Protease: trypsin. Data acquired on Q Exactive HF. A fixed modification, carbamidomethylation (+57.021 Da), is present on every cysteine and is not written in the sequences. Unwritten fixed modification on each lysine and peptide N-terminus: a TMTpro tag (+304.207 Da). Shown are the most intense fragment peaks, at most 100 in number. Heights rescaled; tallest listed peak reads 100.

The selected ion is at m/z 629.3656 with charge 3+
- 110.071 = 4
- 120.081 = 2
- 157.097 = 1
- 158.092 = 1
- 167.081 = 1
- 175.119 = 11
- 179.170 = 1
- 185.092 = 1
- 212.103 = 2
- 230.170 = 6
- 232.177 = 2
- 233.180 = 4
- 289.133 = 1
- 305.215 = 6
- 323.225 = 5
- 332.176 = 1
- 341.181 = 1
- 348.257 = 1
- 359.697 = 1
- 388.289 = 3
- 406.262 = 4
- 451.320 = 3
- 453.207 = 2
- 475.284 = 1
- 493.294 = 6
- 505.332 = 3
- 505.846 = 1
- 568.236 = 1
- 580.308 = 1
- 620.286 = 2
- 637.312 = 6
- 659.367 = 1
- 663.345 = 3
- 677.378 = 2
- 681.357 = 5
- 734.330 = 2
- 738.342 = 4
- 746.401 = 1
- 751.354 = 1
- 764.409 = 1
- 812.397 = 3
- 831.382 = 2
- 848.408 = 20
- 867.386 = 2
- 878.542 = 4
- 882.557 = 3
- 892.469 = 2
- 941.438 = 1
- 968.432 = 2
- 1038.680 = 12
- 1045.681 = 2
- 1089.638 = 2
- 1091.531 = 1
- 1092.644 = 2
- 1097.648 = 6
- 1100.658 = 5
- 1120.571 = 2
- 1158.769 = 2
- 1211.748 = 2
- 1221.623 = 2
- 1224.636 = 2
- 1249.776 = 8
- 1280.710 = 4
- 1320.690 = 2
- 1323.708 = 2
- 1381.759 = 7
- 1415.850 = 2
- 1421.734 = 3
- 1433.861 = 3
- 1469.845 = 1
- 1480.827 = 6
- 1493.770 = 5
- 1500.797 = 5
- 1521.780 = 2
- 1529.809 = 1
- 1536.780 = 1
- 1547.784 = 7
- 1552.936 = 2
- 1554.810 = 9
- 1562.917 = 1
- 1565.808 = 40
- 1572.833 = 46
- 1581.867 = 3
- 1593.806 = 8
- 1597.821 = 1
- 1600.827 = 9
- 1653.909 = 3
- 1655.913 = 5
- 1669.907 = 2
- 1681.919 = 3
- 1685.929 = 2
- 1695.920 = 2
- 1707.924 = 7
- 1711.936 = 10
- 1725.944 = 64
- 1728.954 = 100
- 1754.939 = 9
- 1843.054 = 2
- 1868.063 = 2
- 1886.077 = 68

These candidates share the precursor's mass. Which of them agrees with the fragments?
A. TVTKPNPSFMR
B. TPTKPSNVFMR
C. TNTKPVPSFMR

TVTKPNPSFMR, choice A. Totals of matched b and y ions: 12 for A, 5 for B and 7 for C.

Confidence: 99%
What each peak is:
120.081: imm(F)
158.092: y1-17
175.119: y1
289.133: y2-17
305.215: cleaved tag
406.262: b1
505.332: b2
620.286: y5-17
637.312: y5
734.330: y6-17
751.354: y6
831.382: y7-17
848.408: y7
1038.680: b4
1249.776: b6
1280.710: y8
1381.759: y9
1415.850: b8-18
1433.861: b8
1480.827: y10
1562.917: b9-18
1886.077: prec